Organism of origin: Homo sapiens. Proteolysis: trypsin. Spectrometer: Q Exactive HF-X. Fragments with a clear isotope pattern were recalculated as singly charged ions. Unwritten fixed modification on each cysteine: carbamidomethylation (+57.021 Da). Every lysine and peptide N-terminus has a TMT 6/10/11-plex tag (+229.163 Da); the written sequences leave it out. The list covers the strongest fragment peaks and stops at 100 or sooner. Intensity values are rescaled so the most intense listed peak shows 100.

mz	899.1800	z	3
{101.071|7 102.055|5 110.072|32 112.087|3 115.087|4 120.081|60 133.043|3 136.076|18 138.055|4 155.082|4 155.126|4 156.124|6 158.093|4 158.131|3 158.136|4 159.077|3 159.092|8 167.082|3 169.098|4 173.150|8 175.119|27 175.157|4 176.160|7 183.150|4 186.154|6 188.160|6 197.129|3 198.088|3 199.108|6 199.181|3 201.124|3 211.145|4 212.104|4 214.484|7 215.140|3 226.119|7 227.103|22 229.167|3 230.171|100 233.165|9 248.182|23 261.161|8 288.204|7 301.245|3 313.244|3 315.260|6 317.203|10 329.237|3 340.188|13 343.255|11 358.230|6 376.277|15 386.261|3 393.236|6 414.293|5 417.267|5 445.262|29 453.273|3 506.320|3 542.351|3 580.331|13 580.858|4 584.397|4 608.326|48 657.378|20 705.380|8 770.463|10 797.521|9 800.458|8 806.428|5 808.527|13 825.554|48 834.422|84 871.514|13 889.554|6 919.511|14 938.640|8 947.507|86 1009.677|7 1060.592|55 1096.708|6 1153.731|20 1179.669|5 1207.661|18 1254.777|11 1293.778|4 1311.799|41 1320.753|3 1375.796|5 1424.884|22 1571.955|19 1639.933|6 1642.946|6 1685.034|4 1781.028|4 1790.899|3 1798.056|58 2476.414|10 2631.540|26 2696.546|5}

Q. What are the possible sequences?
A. SQYPEIIFLGTGSAIPM(ox)KIR, probability 99%

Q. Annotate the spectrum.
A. 101.071 is Q immonium, 102.055 is E immonium, 112.087 is R-NH3 immonium, 120.081 is F immonium, 136.076 is Y immonium, 158.093 is y1-NH3, 175.119 is y1, 230.171 is tag ion, 288.204 is y2, 317.203 is b1, 340.188 is internal PEI, 417.267 is a2, 445.262 is b2, 453.273 is internal PEII, 580.331 is a3, 580.858 is y8 2+, 608.326 is b3, 705.380 is b4, 806.428 is a5, 825.554 is y5-CH4SO, 834.422 is b5, 889.554 is y5, 919.511 is a6, 938.640 is y6-CH4SO, 947.507 is b6, 1009.677 is y7-CH4SO, 1060.592 is b7, 1096.708 is y8-CH4SO, 1153.731 is y9-CH4SO, 1179.669 is a8, 1207.661 is b8, 1254.777 is y10-CH4SO, 1311.799 is y11-CH4SO, 1320.753 is b9, 1375.796 is y11, 1424.884 is y12-CH4SO, 1571.955 is y13-CH4SO, 1685.034 is y14-CH4SO